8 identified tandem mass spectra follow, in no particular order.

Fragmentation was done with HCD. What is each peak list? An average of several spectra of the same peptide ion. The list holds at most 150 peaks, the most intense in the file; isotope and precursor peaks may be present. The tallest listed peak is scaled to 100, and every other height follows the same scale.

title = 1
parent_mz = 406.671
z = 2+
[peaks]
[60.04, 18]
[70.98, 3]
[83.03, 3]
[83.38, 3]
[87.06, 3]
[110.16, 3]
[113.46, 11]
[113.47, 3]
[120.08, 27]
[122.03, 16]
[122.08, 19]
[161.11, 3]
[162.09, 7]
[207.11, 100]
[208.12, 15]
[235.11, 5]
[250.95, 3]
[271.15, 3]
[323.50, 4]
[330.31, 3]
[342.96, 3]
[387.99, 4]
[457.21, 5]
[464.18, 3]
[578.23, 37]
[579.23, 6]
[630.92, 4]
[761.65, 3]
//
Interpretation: SFNRGEC - 98%
Modified residues: none | Elemental formula: C32H49N11O12S | Intensity explained: 75%
Fragment assignments: a1 = 60.04, imm N = 87.06, imm F = 120.08, y1 = 122.03, a2 = 207.11, a2 isotope = 208.12, b2 = 235.11, int. NR = 271.15, int. NRGE = 457.21, y4 = 464.18, y5 = 578.23, y5 isotope = 579.23

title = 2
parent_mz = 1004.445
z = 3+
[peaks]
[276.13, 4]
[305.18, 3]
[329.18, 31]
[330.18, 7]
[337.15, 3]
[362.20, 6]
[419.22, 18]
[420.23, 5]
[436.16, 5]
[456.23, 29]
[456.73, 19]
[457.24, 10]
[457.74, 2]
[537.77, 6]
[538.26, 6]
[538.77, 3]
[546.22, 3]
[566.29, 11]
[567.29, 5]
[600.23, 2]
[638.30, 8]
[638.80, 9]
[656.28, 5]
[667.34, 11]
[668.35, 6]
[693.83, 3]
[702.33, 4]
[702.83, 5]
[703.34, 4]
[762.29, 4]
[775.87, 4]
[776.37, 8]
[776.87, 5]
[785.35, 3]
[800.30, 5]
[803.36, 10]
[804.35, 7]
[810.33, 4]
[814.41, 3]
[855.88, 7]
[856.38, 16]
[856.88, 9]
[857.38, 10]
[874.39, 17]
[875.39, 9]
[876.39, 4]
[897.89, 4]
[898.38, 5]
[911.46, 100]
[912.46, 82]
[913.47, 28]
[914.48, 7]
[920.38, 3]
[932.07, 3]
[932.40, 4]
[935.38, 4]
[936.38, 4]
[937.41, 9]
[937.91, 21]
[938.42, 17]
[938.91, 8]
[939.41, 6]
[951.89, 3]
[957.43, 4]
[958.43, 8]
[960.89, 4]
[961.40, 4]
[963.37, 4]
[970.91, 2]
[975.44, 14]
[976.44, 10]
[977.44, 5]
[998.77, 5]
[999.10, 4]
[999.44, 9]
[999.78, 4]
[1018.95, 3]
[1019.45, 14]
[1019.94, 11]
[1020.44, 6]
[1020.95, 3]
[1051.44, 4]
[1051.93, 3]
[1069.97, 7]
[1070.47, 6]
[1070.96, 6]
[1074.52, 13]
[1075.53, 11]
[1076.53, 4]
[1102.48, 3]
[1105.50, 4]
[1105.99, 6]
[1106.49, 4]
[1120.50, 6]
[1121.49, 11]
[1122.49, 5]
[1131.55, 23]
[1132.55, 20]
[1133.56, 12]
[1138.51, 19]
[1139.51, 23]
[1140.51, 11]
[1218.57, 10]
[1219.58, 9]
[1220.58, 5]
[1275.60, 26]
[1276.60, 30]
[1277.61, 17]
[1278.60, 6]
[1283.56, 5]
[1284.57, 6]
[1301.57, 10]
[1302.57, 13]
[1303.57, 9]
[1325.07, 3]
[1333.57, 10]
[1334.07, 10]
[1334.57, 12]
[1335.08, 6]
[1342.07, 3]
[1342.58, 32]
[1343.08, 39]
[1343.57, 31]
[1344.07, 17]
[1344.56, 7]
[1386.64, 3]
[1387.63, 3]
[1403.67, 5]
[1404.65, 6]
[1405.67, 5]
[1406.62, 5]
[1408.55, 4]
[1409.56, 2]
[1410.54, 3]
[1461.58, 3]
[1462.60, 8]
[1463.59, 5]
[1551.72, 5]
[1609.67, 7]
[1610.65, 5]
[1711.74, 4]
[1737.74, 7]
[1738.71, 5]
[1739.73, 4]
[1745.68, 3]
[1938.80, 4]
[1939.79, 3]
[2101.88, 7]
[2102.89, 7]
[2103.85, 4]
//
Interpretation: SLQPDDFATYYC[+57.0215]FQGSGYPFTFGGGTK - 99%
Modified residues: carbamidomethylation on C12 | Elemental formula: C139H187N31O43S | Intensity explained: 67%
Fragment assignments: int. FQ = 276.13, y3 = 305.18, b3 = 329.18, b3 isotope = 330.18, y4 = 362.20, y5 = 419.22, y5 isotope = 420.23, int. C[+57.0215]FQ = 436.16, y9^2+ = 456.23, y9^2+ isotope = 456.73, y9^2+ 2nd isotope = 457.24, y9^2+ 3rd isotope = 457.74, y10^2+ = 537.77, y10^2+ isotope = 538.26, y10^2+ 2nd isotope = 538.77, int. PDDFA = 546.22, y6 = 566.29, y6 isotope = 567.29, y13^2+ = 638.30, y13^2+ isotope = 638.80, b6 = 656.28, y7 = 667.34, y7 isotope = 668.35, y14^2+ = 702.33, y14^2+ isotope = 702.83, y14^2+ 2nd isotope = 703.34, y15^2+ = 775.87, y15^2+ isotope = 776.37, y15^2+ 2nd isotope = 776.87, b7-H2O = 785.35, b7 = 803.36, b7 isotope = 804.35, y8 = 814.41, y16^2+ = 855.88, b8-H2O = 856.38, b8-H2O isotope = 857.38, b8 = 874.39, b8 isotope = 875.39, b8 2nd isotope = 876.39, y9 = 911.46, y9 isotope = 912.46, y9 2nd isotope = 913.47, y9 3rd isotope = 914.48, y17^2+ = 937.41, b9-H2O = 957.43, b9 = 975.44, b9 isotope = 976.44, b9 2nd isotope = 977.44, prec-NH3^3+ = 998.77, prec-NH3^3+ isotope = 999.10, prec-NH3^3+ 2nd isotope = 999.44, prec-NH3^3+ 3rd isotope = 999.78, y18^2+ = 1018.95, y10 = 1074.52, y10 isotope = 1075.53, y10 2nd isotope = 1076.53, y11 = 1131.55, y11 isotope = 1132.55, y11 2nd isotope = 1133.56, b10 = 1138.51, b10 isotope = 1139.51, b10 2nd isotope = 1140.51, y12 = 1218.57, y12 isotope = 1219.58, y12 2nd isotope = 1220.58, y13 = 1275.60, y13 isotope = 1276.60, y13 2nd isotope = 1277.61, y13 3rd isotope = 1278.60, b11-H2O = 1283.56, b11-H2O isotope = 1284.57, b11 = 1301.57, b11 isotope = 1302.57, b11 2nd isotope = 1303.57, y24-NH3^2+ = 1333.57, y24-NH3^2+ isotope = 1334.07, y24-NH3^2+ 2nd isotope = 1334.57, y24-NH3^2+ 3rd isotope = 1335.08, y24^2+ = 1342.07, y14-NH3 = 1386.64, y14-NH3 isotope = 1387.63, y14 = 1403.67

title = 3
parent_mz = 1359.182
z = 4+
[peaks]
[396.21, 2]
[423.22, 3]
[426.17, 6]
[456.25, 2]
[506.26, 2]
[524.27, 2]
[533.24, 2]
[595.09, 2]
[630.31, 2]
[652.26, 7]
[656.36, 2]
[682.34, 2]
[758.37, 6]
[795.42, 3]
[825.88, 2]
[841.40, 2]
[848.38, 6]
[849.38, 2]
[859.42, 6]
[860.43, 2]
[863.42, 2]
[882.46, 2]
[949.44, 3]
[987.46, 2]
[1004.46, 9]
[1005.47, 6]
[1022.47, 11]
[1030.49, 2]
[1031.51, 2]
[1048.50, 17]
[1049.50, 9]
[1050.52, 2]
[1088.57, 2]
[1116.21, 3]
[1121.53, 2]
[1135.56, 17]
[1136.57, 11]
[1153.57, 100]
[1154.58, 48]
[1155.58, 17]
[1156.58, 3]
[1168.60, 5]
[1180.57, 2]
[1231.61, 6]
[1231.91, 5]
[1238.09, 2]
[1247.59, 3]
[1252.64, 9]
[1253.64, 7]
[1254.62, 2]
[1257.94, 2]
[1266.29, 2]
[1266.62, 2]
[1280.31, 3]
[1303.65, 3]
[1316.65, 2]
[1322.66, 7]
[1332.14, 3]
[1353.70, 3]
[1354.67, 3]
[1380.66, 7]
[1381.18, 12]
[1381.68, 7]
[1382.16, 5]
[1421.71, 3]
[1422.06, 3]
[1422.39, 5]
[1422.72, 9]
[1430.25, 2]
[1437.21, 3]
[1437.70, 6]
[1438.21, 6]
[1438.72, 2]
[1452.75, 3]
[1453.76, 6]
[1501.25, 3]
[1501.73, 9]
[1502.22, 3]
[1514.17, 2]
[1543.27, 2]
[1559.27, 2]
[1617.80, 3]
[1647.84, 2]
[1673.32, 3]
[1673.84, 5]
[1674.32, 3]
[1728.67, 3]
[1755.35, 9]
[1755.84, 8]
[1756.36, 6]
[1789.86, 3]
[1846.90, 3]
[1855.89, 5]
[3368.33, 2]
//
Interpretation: DYFPEPVTVSWNSGALTSGVHTFPAVLQSSGLYSLSSVVTVPSSSLGTQTYI - 90%
Modified residues: none | Elemental formula: C247H374N58O80 | Intensity explained: 57%
Fragment assignments: y3 = 396.21, int. PEPV = 423.22, b3 = 426.17, y4-H2O = 506.26, y4 = 524.27, b5 = 652.26, y6 = 682.34, y7 = 795.42, b7 = 848.38, b7 isotope = 849.38, y8 = 882.46, b8 = 949.44, b9-H2O = 1030.49, b9 = 1048.50, b9 isotope = 1049.50, b9 2nd isotope = 1050.52, y11 = 1153.57, y11 isotope = 1154.58, y11 2nd isotope = 1155.58, y11 3rd isotope = 1156.58, b23-H2O^2+ = 1238.09, y12 = 1252.64, y12 isotope = 1253.64, y13 = 1353.70, prec-H2O^4+ = 1354.67, b26^2+ = 1380.66, b27^2+ = 1437.21, b27^2+ isotope = 1437.70, b27^2+ 2nd isotope = 1438.21, b27^2+ 3rd isotope = 1438.72, y14 = 1452.75, b28^2+ = 1501.25, b28^2+ isotope = 1501.73, b28^2+ 2nd isotope = 1502.22, b32^2+ = 1673.32, b32^2+ isotope = 1673.84, b32^2+ 2nd isotope = 1674.32, b34-NH3^2+ = 1789.86

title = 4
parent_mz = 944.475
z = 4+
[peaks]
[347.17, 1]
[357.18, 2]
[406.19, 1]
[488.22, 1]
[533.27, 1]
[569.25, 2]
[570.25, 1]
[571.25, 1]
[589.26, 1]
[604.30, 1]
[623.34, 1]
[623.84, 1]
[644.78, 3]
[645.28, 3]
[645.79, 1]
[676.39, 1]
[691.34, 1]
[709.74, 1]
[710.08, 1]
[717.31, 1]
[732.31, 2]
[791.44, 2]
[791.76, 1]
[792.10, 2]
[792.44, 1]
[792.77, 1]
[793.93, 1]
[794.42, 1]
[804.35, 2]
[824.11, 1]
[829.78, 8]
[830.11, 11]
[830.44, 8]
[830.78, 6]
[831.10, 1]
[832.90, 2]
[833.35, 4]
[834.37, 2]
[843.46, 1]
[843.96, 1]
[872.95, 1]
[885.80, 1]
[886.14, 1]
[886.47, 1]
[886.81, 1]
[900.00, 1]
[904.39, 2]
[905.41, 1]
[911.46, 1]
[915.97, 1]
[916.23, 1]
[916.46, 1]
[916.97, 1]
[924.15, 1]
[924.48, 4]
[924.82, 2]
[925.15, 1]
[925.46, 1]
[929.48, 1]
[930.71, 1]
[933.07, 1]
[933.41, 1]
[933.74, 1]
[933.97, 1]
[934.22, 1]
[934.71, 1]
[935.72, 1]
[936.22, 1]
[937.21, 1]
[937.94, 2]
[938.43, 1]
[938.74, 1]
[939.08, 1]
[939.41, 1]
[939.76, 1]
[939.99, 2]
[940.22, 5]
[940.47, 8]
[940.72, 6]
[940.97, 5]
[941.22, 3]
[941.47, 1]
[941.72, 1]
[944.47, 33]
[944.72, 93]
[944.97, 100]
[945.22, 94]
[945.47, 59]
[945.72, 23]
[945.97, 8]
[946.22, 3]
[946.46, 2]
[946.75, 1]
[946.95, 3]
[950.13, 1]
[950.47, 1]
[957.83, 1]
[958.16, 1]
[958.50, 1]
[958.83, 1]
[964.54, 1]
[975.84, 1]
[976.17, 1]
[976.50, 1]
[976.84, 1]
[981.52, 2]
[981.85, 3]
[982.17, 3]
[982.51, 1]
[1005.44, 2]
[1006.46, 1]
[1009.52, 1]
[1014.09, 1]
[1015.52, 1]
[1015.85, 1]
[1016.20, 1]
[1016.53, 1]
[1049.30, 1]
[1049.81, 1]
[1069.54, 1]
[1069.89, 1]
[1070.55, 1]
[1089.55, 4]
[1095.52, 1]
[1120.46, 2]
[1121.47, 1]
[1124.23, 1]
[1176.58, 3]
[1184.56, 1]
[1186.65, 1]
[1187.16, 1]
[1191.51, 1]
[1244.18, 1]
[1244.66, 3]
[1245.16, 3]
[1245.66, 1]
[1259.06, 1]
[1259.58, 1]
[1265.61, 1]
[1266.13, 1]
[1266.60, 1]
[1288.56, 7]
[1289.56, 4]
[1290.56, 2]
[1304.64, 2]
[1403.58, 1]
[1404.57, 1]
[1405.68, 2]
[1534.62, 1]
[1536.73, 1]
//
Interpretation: DRLTISKDTSKNQVVLKVTNMDPADTATYYC[+57.0215]AR - 99%
Modified residues: carbamidomethylation on C31 | Elemental formula: C160H264N46O55S2 | Intensity explained: 74%
Fragment assignments: y3 = 406.19, y4 = 569.25, y4 isotope = 570.25, b11^2+ = 623.34, b11^2+ isotope = 623.84, y11^2+ = 644.78, y11^2+ isotope = 645.28, y11^2+ 2nd isotope = 645.79, b19^3+ = 709.74, b19^3+ isotope = 710.08, y5 = 732.31, b21^3+ = 791.44, b21^3+ isotope = 791.76, b21^3+ 2nd isotope = 792.10, b21^3+ 3rd isotope = 792.44, b14^2+ = 793.93, b14^2+ isotope = 794.42, b22^3+ = 829.78, b22^3+ isotope = 830.11, b22^3+ 2nd isotope = 830.44, b22^3+ 3rd isotope = 830.78, y6 = 833.35, y6 isotope = 834.37, b15^2+ = 843.46, b15^2+ isotope = 843.96, b24^3+ = 885.80, b24^3+ isotope = 886.14, b24^3+ 2nd isotope = 886.47, b24^3+ 3rd isotope = 886.81, b16^2+ = 900.00, y7 = 904.39, y7 isotope = 905.41, b25^3+ = 924.15, b25^3+ isotope = 924.48, b25^3+ 2nd isotope = 924.82, b25^3+ 3rd isotope = 925.15, prec-H2O^4+ = 939.99, prec-NH3^4+ = 940.22, prec-NH3^4+ isotope = 940.47, prec-NH3^4+ 2nd isotope = 940.72, prec-NH3^4+ 3rd isotope = 940.97, prec^4+ = 944.47, prec^4+ isotope = 944.72, prec^4+ 2nd isotope = 944.97, prec^4+ 3rd isotope = 945.22, b26^3+ = 957.83, b26^3+ isotope = 958.16, b26^3+ 2nd isotope = 958.50, b26^3+ 3rd isotope = 958.83, b27^3+ = 981.52, b27^3+ isotope = 981.85, b27^3+ 2nd isotope = 982.17, b27^3+ 3rd isotope = 982.51, y8 = 1005.44, y8 isotope = 1006.46, b29^3+ = 1069.54, b29^3+ isotope = 1069.89, y9 = 1120.46, y9 isotope = 1121.47, b21^2+ = 1186.65, b21^2+ isotope = 1187.16, y10 = 1191.51, b22^2+ = 1244.18, b22^2+ isotope = 1244.66, b22^2+ 2nd isotope = 1245.16, b22^2+ 3rd isotope = 1245.66, y22^2+ = 1265.61, y22^2+ isotope = 1266.13, y11 = 1288.56, y11 isotope = 1289.56, y11 2nd isotope = 1290.56, y12 = 1403.58, y12 isotope = 1404.57, y13 = 1534.62, y27-NH3^2+ = 1536.73

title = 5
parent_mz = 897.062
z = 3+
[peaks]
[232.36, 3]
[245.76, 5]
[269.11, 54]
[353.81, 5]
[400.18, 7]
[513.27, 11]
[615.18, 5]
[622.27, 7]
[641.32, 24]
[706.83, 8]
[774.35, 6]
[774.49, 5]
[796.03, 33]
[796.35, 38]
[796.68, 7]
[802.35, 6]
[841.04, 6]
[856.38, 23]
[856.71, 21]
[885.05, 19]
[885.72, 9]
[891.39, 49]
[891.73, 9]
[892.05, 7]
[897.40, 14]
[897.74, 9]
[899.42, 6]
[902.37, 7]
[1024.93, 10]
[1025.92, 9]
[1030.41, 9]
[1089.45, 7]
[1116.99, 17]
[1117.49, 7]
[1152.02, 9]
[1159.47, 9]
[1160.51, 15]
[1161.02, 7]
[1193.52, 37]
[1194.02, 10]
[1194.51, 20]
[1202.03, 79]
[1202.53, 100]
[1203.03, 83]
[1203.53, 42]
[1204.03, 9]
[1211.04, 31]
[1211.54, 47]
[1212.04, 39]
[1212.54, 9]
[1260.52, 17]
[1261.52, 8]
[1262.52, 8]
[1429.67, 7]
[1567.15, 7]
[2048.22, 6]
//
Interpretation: VDNALQSGNSQESVTEQDSKDSTYS - 90%
Modified residues: none | Elemental formula: C107H169N31O50 | Intensity explained: 66%
Fragment assignments: y2 = 269.11, b4 = 400.18, b5 = 513.27, b6 = 641.32, prec-NH3^3+ = 891.39, prec-NH3^3+ isotope = 891.73, b9 = 899.42, y8 = 902.37, y19^2+ = 1024.93, b21^2+ = 1116.99, b21^2+ isotope = 1117.49, y10 = 1159.47, b22^2+ = 1160.51, b22^2+ isotope = 1161.02, b23-H2O^2+ = 1202.03, b23-H2O^2+ isotope = 1202.53, b23-H2O^2+ 2nd isotope = 1203.03, b23-H2O^2+ 3rd isotope = 1203.53, b23^2+ = 1211.04, b23^2+ isotope = 1211.54, b23^2+ 2nd isotope = 1212.04, b23^2+ 3rd isotope = 1212.54, y11 = 1260.52, y11 isotope = 1261.52, y11 2nd isotope = 1262.52, b14 = 1429.67

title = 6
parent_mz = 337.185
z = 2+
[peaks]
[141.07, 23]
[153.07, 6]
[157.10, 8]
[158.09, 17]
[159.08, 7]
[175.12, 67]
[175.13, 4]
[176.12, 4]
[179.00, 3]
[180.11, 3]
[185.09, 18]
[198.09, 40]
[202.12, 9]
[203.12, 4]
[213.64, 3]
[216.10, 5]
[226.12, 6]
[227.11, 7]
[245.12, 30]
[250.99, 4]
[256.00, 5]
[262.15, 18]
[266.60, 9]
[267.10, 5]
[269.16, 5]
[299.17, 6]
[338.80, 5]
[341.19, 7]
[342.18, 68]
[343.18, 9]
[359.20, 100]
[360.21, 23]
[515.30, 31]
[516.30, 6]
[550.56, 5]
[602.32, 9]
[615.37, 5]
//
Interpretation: ASGVPSR - 99%
Modified residues: none | Elemental formula: C27H48N10O10 | Intensity explained: 84%
Fragment assignments: b2-H2O = 141.07, int. GV = 157.10, y1-NH3 = 158.09, b2 = 159.08, y1 = 175.12, y1 isotope = 176.12, int. PS = 185.09, b3-H2O = 198.09, b3 = 216.10, y2-NH3 = 245.12, y2 = 262.15, y3-H2O = 341.19, y3-NH3 = 342.18, y3-NH3 isotope = 343.18, y3 = 359.20, y3 isotope = 360.21, y5 = 515.30, y5 isotope = 516.30, y6 = 602.32

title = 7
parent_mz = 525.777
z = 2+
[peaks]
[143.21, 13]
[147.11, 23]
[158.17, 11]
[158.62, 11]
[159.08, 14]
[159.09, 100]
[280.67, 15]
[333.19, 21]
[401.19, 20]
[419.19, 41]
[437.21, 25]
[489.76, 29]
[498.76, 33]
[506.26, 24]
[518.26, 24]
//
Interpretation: EAK[+162.0528]VQWK - 95%
Modified residues: a hexose on K3 | Elemental formula: C47H75N11O16 | Intensity explained: 39%
Fragment assignments: y1 = 147.11, imm W = 159.09, y4^2+ = 280.67, y2 = 333.19

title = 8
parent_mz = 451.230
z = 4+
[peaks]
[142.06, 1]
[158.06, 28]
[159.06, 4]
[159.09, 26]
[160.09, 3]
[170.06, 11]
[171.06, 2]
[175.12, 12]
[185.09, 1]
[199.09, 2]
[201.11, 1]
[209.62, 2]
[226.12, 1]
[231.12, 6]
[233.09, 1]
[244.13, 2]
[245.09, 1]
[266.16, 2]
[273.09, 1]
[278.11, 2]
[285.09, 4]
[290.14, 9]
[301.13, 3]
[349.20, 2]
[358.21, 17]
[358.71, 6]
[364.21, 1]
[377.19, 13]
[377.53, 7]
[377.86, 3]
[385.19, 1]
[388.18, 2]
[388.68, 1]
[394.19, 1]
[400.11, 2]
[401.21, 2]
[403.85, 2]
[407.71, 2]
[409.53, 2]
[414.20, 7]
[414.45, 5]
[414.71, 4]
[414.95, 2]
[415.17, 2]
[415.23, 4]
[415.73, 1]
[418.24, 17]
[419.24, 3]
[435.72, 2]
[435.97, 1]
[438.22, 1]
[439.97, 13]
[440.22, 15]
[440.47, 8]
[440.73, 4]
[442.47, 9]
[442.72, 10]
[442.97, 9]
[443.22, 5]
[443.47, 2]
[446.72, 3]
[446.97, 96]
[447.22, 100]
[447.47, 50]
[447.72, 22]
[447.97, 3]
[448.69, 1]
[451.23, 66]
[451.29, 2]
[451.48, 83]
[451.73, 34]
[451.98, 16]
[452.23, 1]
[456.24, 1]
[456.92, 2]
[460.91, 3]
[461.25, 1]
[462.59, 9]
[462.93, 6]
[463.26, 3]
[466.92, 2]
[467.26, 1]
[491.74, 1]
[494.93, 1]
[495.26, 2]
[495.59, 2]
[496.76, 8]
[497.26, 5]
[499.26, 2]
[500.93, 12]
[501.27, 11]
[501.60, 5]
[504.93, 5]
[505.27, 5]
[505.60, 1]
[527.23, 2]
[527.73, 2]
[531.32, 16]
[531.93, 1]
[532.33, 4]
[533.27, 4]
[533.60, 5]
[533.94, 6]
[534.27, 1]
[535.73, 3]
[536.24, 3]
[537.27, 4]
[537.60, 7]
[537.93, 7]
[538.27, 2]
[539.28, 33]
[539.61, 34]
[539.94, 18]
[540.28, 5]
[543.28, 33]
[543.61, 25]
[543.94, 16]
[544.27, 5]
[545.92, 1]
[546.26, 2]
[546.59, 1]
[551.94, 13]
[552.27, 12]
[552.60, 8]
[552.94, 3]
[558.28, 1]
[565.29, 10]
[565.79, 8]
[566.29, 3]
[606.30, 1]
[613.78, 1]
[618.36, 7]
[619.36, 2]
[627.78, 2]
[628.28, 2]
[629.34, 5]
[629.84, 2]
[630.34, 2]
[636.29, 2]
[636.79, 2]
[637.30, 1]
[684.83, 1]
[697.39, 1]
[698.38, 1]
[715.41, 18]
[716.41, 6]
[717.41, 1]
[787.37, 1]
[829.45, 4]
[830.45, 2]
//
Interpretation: WDDKKHYNPSLKDR - 99%
Modified residues: none | Elemental formula: C80H120N24O24 | Intensity explained: 70%
Fragment assignments: imm W = 159.09, imm W isotope = 160.09, y1 = 175.12, int. PS = 185.09, y3-NH3^2+ = 201.11, y3^2+ = 209.62, int. DK = 244.13, y4^2+ = 266.16, int. YN = 278.11, y2 = 290.14, int. HY = 301.13, y6-H2O^2+ = 349.20, y6^2+ = 358.21, y6^2+ isotope = 358.71, y9^3+ = 377.19, y9^3+ isotope = 377.53, y9^3+ 2nd isotope = 377.86, y3-NH3 = 401.21, int. HYN = 415.17, y7^2+ = 415.23, y7^2+ isotope = 415.73, y3 = 418.24, y3 isotope = 419.24, prec-H2O^4+ = 446.72, prec-NH3^4+ = 446.97, prec-NH3^4+ isotope = 447.22, prec-NH3^4+ 2nd isotope = 447.47, prec-NH3^4+ 3rd isotope = 447.72, prec^4+ = 451.23, prec^4+ isotope = 451.48, prec^4+ 2nd isotope = 451.73, prec^4+ 3rd isotope = 451.98, y11^3+ = 462.59, y11^3+ isotope = 462.93, y11^3+ 2nd isotope = 463.26, y8^2+ = 496.76, y8^2+ isotope = 497.26, y12^3+ = 500.93, y12^3+ isotope = 501.27, y12^3+ 2nd isotope = 501.60, b4-H2O = 527.23, y4 = 531.32, y4 isotope = 532.33, b8-NH3^2+ = 535.73, b8-NH3^2+ isotope = 536.24, y13^3+ = 539.28, y13^3+ isotope = 539.61, y13^3+ 2nd isotope = 539.94, y13^3+ 3rd isotope = 540.28, y9^2+ = 565.29, y9^2+ isotope = 565.79, y9^2+ 2nd isotope = 566.29, y5 = 618.36, y5 isotope = 619.36, b10-NH3^2+ = 627.78, b10-NH3^2+ isotope = 628.28, y10^2+ = 629.34, y10^2+ isotope = 629.84, y10^2+ 2nd isotope = 630.34, b10^2+ = 636.29, b10^2+ isotope = 636.79, b10^2+ 2nd isotope = 637.30, y6-H2O = 697.39, y6-NH3 = 698.38, y6 = 715.41, y6 isotope = 716.41, y6 2nd isotope = 717.41, y7 = 829.45, y7 isotope = 830.45